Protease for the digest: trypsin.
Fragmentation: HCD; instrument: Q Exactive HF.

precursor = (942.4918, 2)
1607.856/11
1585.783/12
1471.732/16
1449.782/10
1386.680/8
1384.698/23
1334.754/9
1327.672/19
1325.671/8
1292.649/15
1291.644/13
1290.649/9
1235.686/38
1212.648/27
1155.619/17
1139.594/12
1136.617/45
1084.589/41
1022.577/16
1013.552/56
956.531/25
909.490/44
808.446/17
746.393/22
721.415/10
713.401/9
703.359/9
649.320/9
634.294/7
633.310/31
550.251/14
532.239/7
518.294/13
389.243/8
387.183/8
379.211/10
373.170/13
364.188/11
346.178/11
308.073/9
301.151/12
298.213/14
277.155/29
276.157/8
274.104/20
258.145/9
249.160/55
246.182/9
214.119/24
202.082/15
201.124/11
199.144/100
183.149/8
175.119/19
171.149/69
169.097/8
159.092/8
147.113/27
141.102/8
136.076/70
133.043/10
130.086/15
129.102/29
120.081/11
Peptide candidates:
  YLSADVVNITSSTSSIVK (confidence 0.90)
Modifications: none | Elemental formula: C82H138N20O30 | Calculated mass: 1882.9888 Da | Precursor error: -10.5 ppm | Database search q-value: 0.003 | Observed mass: 1882.969 Da
What each peak is:
y1-18 129.102
y1-17 130.086
imm Y 136.076
y1 147.113
y2 246.182
a2 249.160
internal SAD 274.104
b2 277.155
b3-18 346.178
b3 364.188
internal SADV 373.170
b5-18 532.239
b5 550.251
b6 649.320
y7 721.415
y8 808.446
y9 909.490
y10 1022.577
y11 1136.617
y12 1235.686
y13 1334.754
y14 1449.782
y16 1607.856